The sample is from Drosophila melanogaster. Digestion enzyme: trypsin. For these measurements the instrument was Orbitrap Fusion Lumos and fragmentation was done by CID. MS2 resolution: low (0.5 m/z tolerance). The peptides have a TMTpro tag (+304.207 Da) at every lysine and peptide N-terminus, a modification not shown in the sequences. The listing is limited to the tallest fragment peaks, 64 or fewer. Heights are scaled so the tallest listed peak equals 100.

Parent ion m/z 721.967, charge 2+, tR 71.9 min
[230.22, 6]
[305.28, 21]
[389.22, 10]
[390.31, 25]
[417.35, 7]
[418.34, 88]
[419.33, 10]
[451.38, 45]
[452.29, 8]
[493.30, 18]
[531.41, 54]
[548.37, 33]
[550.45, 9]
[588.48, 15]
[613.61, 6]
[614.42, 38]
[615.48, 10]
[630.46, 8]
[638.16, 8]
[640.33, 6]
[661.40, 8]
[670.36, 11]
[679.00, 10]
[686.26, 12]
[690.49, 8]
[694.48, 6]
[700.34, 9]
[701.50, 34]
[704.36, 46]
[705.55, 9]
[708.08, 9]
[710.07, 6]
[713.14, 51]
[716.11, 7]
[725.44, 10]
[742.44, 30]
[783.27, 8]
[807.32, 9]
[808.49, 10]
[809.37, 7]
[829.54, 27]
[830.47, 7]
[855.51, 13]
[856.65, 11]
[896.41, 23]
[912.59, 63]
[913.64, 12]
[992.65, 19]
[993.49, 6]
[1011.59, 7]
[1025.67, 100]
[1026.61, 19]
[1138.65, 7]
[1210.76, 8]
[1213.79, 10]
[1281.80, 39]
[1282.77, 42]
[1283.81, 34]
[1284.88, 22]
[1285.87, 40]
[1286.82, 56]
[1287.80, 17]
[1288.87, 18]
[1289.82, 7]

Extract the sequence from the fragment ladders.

In neutral form, the 2+ precursor at m/z 721.967 has a mass of 1441.919 Da.

Start at 19.018 (water plus a proton) and follow the y series from the C-terminus:
y1 451.38: +432.36 = K(+304.21)
y2 614.42: +163.04 = Y
y3 742.44: +128.02 = Q
y4 855.51: +113.07 = L/I
y5 912.59: +57.08 = G
y6 1025.67: +113.08 = L/I
From the final y ion to the full peptide (MH+): 417.26 = L/I with the terminal +304.21

From a start of one proton (1.007), the b ions read from the N-terminal end:
b1 418.34: +417.33 = L/I with the terminal +304.21
b2 531.41: +113.07 = L/I
b3 588.48: +57.07 = G
b4 701.50: +113.02 = L/I
b5 829.54: +128.04 = Q
b6 992.65: +163.11 = Y
Between the last b ion and the whole peptide (MH+ - H2O): 432.27 = K(+304.21)

This spectrum was matched to IIGLQYK, which has a computed mass of 1441.915 Da. The ladders do not distinguish L from I.

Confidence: firm
Peak annotations: 1025.67 y6, 418.34 b1, 912.59 y5, 531.41 b2, 713.14 precursor-H2O 2+, 451.38 y1, 614.42 y2, 701.50 b4, 742.44 y3, 829.54 b5, 390.31 a1, 992.65 b6, 1026.61 y6 13C, 588.48 b3, 855.51 y4, 913.64 y5 13C, 419.33 b1 13C, 725.44 y3-NH3, 615.48 y2 13C, 452.29 y1 13C, 830.47 b5 13C, 993.49 b6 13C